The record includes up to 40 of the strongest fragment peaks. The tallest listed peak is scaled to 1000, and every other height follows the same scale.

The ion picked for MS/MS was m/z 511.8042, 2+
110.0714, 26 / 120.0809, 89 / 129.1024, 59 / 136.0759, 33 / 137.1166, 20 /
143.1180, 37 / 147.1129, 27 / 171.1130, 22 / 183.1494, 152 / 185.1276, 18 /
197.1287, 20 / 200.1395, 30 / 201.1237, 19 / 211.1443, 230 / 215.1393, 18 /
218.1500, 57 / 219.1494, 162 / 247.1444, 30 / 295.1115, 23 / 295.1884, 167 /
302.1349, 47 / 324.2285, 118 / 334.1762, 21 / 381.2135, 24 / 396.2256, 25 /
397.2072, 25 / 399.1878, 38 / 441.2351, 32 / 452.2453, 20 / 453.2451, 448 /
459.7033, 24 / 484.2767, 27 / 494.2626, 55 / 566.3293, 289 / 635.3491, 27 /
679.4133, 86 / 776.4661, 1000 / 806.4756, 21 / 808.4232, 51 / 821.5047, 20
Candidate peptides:
* FVPLLPGNR(+10.01) (confident)
Chemical formula: C42[13C]6H77N9[15N]4O11
Monoisotopic mass: 1021.5948 Da
Mass error: -0.9 ppm
Intensity explained: 73%
Bonds covered: 5 of 8
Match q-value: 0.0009
Organism: Homo sapiens
Residues the ladder does not order: F1-V2, P6-N8
Assignments: y1 (185.1276), y4 (453.2451), y5 (566.3293), y6 (679.4133), y7 (776.4661), b2 (247.1444), a2 (219.1494), PL-CO internal (183.1494), VP internal (197.1287), PL internal (211.1443), PLL internal (324.2285), F immonium (120.0809)

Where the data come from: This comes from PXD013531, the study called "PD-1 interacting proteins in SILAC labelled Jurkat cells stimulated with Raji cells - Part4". Taxon: Homo sapiens. Conditions of this sample: strain: Jurkat T cells with heavy-labelled Raji B cells; material: PD-1-OST affinity-purified complexes from cell lysate; extract: Strep-Tactin affinity purification. Digested with trypsin. For these measurements the instrument was Orbitrap Fusion Lumos. Fragment m/z values are singly charged equivalents where a charge could be assigned, and as recorded otherwise.